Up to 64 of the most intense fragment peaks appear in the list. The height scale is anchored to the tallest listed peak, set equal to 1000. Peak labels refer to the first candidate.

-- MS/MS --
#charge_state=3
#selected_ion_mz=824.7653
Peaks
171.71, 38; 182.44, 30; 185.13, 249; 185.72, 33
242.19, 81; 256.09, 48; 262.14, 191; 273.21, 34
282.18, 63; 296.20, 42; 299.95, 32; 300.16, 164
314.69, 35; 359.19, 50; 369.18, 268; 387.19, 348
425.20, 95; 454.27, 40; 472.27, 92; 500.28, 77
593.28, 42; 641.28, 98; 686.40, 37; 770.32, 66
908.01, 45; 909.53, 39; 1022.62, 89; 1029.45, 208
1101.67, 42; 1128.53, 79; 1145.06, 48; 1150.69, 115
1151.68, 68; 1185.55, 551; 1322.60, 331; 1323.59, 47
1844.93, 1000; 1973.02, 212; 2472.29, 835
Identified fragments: 262.14 = y2 +DK, 425.20 = y3 +Y, 641.28 = y5 +SE, 770.32 = y6 +E, 1029.45 = y8 +MK, 1128.53 = y9 +V, 1185.55 = y10 +G, 593.28 = y10++, 1322.60 = y11 +H, 1844.93 = y16, 1973.02 = y17 +K, 185.13 = b2 +IA, 300.16 = b3 +D, 387.19 = b4 +S, 500.28 = b5 +L, 314.69 = b6++ +K, 909.53 = b9 +PAI, 1022.62 = b10 +L, 1150.69 = b11 +Q, 369.18 = b4-H2O, 908.01 = b17-NH3++, 359.19 = a4, 472.27 = a5, 2472.29 = precursor, 242.19 = internal LK, 282.18 = internal PAI
Interpretation: IADSLKPAILQHGVMKESEYDK
Confidence: 99%
Molecular formula: C109H178N28O35S | Calculated monoisotopic mass: 2471.2730 Da | Precursor error: +0.4 ppm | Matched intensity: 91% | Bonds covered: 15 of 21 | Taxon: Nitrososphaera viennensis | Neutral mass: 2471.274 Da | Stretches of unproven order: I1-A2, P7-I9, M15-K16, S18-E19, D21-K22

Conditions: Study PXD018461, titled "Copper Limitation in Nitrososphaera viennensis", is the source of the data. The sample under study is from Nitrososphaera viennensis EN76. The sample: strain: EN76; material: cells; treatment: copper limitation (TETA chelator); time: 13 days; extract: TRIzol protein extract. The protease here was trypsin. The instrument used was Q Exactive Plus. Processing: isotope clusters collapsed and converted to charge 1; other peaks left as measured.